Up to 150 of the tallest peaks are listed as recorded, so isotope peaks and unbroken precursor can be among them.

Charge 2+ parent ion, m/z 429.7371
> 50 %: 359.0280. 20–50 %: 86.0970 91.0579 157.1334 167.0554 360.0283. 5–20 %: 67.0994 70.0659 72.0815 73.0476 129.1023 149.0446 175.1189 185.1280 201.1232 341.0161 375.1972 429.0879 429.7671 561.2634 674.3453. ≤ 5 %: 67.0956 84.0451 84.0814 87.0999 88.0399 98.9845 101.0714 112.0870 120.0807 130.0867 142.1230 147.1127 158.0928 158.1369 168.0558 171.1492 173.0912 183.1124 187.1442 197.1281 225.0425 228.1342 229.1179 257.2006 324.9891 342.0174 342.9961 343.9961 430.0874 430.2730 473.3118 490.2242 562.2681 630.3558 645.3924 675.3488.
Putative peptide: AILADAER
Reliability: 99%
Modified residues: none | Calculated monoisotopic mass: 857.4607 Da | Precursor mass error: -1.2 ppm | Protein's organism: Caulobacter vibrioides | Residues the ladder does not order: A1-I2, A6-E7
Peak annotations:
m/z 175.1189: y1
m/z 375.1972: y3
m/z 490.2242: y4
m/z 561.2634: y5
m/z 674.3453: y6
m/z 185.1280: b2
m/z 158.0928: y1-17
m/z 157.1334: a2
m/z 84.0451: imm(E-18)
m/z 86.0970: imm(L/I)
m/z 88.0399: imm(D)
m/z 112.0870: imm(R-17)
m/z 87.0999: imm(L/I) isotope
m/z 158.1369: a2 isotope
m/z 562.2681: y5 isotope
m/z 675.3488: y6 isotope

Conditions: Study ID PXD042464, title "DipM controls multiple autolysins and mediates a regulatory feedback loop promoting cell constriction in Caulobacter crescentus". The sample was prepared from Caulobacter vibrioides. Experimental condition: strain: NA1000 derivative; material: cells; extract: anti-FLAG co-immunoprecipitation after formaldehyde crosslinking. Protein digestion was performed with trypsin. Spectra from Q Exactive Plus, fragmentation method HCD.